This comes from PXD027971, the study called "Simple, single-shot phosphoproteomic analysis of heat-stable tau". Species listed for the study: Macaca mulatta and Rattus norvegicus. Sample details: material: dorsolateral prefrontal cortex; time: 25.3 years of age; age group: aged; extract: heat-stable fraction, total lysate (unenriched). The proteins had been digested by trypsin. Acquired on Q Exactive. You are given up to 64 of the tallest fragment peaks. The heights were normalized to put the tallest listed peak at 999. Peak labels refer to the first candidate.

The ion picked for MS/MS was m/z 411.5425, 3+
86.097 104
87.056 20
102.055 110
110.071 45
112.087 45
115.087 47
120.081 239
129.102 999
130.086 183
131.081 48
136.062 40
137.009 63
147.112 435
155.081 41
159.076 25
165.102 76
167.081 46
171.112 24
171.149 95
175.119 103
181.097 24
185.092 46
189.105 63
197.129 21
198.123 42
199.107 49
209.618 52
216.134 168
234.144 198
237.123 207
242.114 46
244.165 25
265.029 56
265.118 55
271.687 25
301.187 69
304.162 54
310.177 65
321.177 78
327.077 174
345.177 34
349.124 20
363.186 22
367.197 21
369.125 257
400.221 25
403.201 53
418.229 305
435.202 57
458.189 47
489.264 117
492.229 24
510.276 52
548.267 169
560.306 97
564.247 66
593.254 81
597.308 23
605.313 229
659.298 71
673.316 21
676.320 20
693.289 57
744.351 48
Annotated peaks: 102.055 = immonium E; 129.102 = y1-H2O+; 130.086 = y1-NH3+; 147.112 = y1+; 198.123 = b2-H2O+; 199.107 = b2-NH3+; 209.618 = y4++; 216.134 = b2+; 234.144 = y2+; 242.114 = internal PGS; 321.177 = y3+; 345.177 = y7++; 400.221 = y4-H2O+; 418.229 = y4+; 458.189 = internal PGSSE; 489.264 = y5+; 560.306 = y6+; 673.316 = b7+; 744.351 = b8+
Best match: SKPGSSEAAPSSK (confidence 99%)
Molecular formula: C50H85N15O21 | Error: +1.0 ppm | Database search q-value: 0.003 | Observed mass: 1231.606 Da